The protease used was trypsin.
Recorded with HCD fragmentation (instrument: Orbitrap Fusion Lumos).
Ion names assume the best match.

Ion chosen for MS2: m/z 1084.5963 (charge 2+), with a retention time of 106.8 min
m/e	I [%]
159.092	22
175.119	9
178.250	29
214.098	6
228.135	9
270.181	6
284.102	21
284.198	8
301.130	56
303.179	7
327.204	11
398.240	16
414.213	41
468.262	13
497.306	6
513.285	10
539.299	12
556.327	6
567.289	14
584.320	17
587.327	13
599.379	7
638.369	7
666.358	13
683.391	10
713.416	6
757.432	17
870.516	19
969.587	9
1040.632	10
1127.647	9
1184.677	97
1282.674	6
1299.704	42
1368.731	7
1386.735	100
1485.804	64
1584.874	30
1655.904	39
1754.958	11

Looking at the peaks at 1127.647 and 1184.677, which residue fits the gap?
The two peaks differ by 57.030; this matches glycine (G), residue mass 57.021.

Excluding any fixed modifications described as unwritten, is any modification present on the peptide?
No, nothing to report.

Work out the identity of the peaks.
159.092: imm. W
175.119: y1
228.135: int NL
270.181: int VAV
284.102: b2-NH3
284.198: int LVA
301.130: b2
303.179: y3
327.204: int NLV
398.240: int NLVA
414.213: b3
513.285: b4
556.327: a5
567.289: b5-NH3
584.320: b5
587.327: y6
666.358: b6-NH3
683.391: b6
757.432: y8
870.516: y9
969.587: y10
1040.632: y11
1127.647: y12
1184.677: y13
1282.674: y14-NH3
1299.704: y14
1368.731: y15-H2O
1386.735: y15
1485.804: y16
1584.874: y17
1655.904: y18

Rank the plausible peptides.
{"WNLVAVVSDGSAVLGLGNIGAR": "99%"}

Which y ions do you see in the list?
y1, y3, y6, y8, y9, y10, y11, y12, y13, y14, y15, y16, y17 and y18.

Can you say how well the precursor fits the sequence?
Referenced to the computed m/z of 1084.5948, the error is +1.4 ppm.

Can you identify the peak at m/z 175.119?
The m/z 175.119 peak is y1, meaning the last residue (R), charge 1+.

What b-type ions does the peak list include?
b2, b3, b4, b5 and b6.